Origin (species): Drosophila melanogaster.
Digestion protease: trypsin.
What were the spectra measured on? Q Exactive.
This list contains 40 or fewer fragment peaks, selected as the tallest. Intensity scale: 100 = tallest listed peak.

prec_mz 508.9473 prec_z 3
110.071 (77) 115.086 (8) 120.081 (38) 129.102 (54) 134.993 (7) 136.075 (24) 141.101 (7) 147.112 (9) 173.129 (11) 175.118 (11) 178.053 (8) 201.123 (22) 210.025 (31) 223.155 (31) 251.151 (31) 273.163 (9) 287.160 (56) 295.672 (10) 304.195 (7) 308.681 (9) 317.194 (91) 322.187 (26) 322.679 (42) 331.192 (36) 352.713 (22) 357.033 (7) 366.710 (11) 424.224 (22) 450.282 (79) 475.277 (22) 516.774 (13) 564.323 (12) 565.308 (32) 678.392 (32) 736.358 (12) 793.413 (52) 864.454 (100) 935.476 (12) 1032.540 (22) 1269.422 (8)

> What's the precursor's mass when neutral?
The expression (m/z − 1.00728) × 3 evaluates to 1523.820 Da.

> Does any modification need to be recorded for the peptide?
No, there is none to report.

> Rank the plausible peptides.
  HLKNPAADLDFRK | 0.99

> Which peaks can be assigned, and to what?
y7 (864.454); y3 (450.282); immonium H (110.071); b5-NH3++ (287.160); y1-H2O (129.102); y6 (793.413); b6-NH3++ (322.679); immonium F (120.081); b6++ (331.192); y4 (565.308); y5 (678.392); a2 (223.155); b2 (251.151); b6-H2O++ (322.187); b8++ (424.224); b4-H2O (475.277); y9 (1032.540); y9++ (516.774); b7++ (366.710); b5++ (295.672); y1 (147.112)

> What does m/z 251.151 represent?
Peak at m/z 251.151, assigned b2: the first 2 residues (HL), charge 1+.

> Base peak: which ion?
m/z 864.454 is due to y7, that is, the last 7 residues (ADLDFRK), charge 1+.

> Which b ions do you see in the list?
b2, b5, b6, b7 and b8.

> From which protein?
Protein smoothened (smo, P91682), residues 897 to 909.